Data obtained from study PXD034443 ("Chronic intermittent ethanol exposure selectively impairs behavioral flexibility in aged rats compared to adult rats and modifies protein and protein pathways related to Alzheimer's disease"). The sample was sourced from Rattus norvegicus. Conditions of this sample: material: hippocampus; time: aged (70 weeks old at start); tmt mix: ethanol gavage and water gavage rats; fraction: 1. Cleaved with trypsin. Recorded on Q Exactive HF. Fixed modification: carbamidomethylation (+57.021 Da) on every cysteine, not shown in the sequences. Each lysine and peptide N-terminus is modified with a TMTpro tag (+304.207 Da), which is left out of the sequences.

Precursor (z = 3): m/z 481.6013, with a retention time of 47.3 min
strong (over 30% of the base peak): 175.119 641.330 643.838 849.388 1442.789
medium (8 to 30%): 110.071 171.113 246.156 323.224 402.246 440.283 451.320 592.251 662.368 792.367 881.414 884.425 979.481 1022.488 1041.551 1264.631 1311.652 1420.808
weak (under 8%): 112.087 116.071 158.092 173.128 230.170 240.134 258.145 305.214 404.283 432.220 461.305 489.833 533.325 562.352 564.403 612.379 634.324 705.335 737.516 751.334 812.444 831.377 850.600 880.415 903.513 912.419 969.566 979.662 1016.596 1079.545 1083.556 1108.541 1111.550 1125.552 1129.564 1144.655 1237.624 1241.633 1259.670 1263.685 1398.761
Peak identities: 175.119 -> y1 +R, 402.246 -> y3 +VQ, 404.283 -> b1 +V, 461.305 -> b2 +G, 562.352 -> b3 +T, 1041.551 -> b7, 158.092 -> y1-17, 751.334 -> y6-17, 432.220 -> y7-18^2, 1022.488 -> y9-17, 1442.789 -> precursor, 112.087 -> imm. R-17, 305.214 -> intact tag
Potential peptides: {"VGTLTQDVQR with a sodium ion in place of a proton (+21.982 Da); the site is not settled": "uncertain"}
Observed mass: 1441.782 Da